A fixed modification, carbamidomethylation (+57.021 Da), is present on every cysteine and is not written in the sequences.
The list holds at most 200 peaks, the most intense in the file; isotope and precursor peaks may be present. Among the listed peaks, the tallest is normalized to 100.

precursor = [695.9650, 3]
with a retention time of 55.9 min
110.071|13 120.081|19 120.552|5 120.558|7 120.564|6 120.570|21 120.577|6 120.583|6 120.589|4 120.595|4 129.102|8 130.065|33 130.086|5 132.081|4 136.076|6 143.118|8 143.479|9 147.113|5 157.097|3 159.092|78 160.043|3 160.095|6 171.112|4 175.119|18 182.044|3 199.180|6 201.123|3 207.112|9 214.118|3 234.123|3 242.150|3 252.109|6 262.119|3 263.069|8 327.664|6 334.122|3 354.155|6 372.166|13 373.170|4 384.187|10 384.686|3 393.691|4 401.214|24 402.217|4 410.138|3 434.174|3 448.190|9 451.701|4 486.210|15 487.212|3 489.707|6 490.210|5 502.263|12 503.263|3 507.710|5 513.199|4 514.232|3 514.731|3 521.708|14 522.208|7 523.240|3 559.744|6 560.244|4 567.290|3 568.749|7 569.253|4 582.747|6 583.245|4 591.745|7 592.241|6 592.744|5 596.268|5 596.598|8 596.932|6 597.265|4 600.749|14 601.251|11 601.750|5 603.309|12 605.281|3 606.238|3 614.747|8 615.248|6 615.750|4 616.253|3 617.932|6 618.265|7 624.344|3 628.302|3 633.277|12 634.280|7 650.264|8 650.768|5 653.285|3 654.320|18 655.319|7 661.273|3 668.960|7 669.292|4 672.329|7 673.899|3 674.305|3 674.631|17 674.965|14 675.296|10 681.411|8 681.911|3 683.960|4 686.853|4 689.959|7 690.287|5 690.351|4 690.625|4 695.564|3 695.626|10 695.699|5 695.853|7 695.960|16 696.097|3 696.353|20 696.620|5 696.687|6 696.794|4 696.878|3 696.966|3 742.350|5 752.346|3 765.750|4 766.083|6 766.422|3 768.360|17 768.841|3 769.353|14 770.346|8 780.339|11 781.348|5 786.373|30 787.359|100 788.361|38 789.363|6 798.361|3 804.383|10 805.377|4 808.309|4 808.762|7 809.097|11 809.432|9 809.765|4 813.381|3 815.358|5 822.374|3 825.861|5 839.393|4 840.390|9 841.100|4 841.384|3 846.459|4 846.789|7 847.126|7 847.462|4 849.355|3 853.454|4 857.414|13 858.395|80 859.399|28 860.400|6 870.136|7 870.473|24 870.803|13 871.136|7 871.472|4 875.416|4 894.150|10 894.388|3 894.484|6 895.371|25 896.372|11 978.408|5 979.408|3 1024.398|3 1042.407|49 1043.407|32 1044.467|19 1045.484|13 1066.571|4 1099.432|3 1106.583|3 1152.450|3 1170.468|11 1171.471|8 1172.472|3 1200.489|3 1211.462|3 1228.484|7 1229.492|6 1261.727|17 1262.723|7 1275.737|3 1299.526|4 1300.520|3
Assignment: SFHNFFDM(+15.99)WAN(-17.03)STTPER
Certainty: 75%
Marked peaks:
- y7, 787.36
- y8, 858.40
- W immonium, 159.09
- b8, 1042.41
- y7 13C, 788.36
- b8 13C, 1043.41
- y8 13C, 859.40
- b7, 895.37
- y3, 401.21
- y9, 1044.47
- F immonium, 120.08
- y1, 175.12
- p-CH4SO(3+), 674.63
- p(3+), 695.96
- b4, 486.21
- y7-H2O, 769.35
- p-CH4SO(3+) 13C, 674.97
- b8(2+), 521.71
- H immonium, 110.07
- b3, 372.17
- y5, 603.31
- b5, 633.28
- y4, 502.26
- b7 13C, 896.37
- b6, 780.34
- p-CH4SO(3+) 13C2, 675.30
- y3-NH3, 384.19
- y8-H2O, 840.39
- a2, 207.11
- b7(2+), 448.19
- DM(+15.99) internal, 263.07
- b9(2+), 614.75
- b10(2+), 650.26
- y6-H2O, 672.33
- y15(3+) 13C, 618.27
- b8(2+) 13C, 522.21
- p-H2O(3+), 689.96
- b5 13C, 634.28
- b9, 1228.48
- b9(2+) 13C, 615.25
- y7 13C2, 789.36
- W immonium 13C, 160.10
- b9 13C, 1229.49
- b3-H2O, 354.16
- HN internal, 252.11
- y8 13C2, 860.40
- y15(3+), 617.93
- b10(2+) 13C, 650.77
- b6 13C, 781.35
- b8-CH4SO, 978.41
- b3 13C, 373.17
- y3 13C, 402.22
- b8-NH3(2+), 513.20
- b10, 1299.53
- b9(2+) 13C2, 615.75
- b9-NH3(2+), 606.24
- b8-H2O, 1024.40
- b4 13C, 487.21
- a5, 605.28
- y14-NH3(2+), 849.36
- b9(2+) 13C3, 616.25
- b9-NH3, 1211.46
- y9-NH3(2+), 514.23
- a6, 752.35
- b8-CH4SO 13C, 979.41
- y4 13C, 503.26
- y9-NH3(2+) 13C, 514.73
- NF internal, 262.12
- NF-CO internal, 234.12
- b10 13C, 1300.52
- a9, 1200.49
- M(+15.99)W internal, 334.12
- FDM(+15.99) internal, 410.14

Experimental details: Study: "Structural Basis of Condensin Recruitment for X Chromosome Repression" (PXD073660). Material from Caenorhabditis elegans was analysed. Protease used: trypsin. MS used: Orbitrap Ascend.